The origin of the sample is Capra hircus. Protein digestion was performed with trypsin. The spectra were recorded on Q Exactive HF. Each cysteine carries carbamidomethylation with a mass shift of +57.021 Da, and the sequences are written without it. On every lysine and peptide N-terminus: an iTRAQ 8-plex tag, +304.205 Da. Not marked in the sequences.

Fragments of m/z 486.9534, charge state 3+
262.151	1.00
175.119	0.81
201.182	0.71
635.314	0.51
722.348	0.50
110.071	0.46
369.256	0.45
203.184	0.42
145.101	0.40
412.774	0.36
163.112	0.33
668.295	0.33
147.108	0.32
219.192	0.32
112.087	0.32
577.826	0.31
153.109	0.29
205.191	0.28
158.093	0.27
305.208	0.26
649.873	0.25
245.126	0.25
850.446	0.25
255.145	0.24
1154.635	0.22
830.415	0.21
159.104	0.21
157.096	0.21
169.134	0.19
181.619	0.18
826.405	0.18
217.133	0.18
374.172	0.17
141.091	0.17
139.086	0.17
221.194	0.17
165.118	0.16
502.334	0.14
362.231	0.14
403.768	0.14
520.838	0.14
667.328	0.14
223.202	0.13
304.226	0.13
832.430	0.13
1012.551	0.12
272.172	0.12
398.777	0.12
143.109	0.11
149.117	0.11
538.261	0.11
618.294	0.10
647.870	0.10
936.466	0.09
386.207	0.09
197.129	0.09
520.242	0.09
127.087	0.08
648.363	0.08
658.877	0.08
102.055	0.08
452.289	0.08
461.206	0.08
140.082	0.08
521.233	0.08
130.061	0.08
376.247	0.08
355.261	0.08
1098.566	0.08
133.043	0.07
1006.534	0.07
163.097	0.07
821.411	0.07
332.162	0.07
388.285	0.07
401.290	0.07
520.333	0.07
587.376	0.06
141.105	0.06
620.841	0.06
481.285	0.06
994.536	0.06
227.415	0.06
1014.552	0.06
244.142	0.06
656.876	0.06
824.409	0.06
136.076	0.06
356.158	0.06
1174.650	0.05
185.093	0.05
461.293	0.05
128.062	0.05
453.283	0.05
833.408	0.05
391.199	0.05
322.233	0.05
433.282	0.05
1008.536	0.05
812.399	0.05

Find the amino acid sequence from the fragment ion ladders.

The 3+ precursor at m/z 486.9534 corresponds to a neutral mass of 1457.838 Da.

From the C-terminus, the y series, with water plus one proton (19.018) as its origin:
y1 175.119: +156.101 = R
y2 262.151: +87.032 = S
y3 391.199: +129.048 = E
y4 538.261: +147.062 = F
y5 635.314: +97.053 = P
y6 722.348: +87.034 = S
Step from the final y ion to the whole peptide (MH+): 736.50 = K(+304.21) with the terminal +304.21

The match is KSPFESR (calculated mass 1457.845 Da).

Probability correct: 99%
Ions assigned: 102.055 imm. E, 112.087 imm. R-17, 158.093 y1-17, 175.119 y1, 244.142 y2-18, 245.126 y2-17, 262.151 y2, 332.162 int. SPF, 369.256 b1^2+, 374.172 y3-17, 391.199 y3, 403.768 b2-18^2+, 412.774 b2^2+, 461.206 int. SPFE, 481.285 p-17^3+, 521.233 y4-17, 538.261 y4, 618.294 y5-17, 635.314 y5, 722.348 y6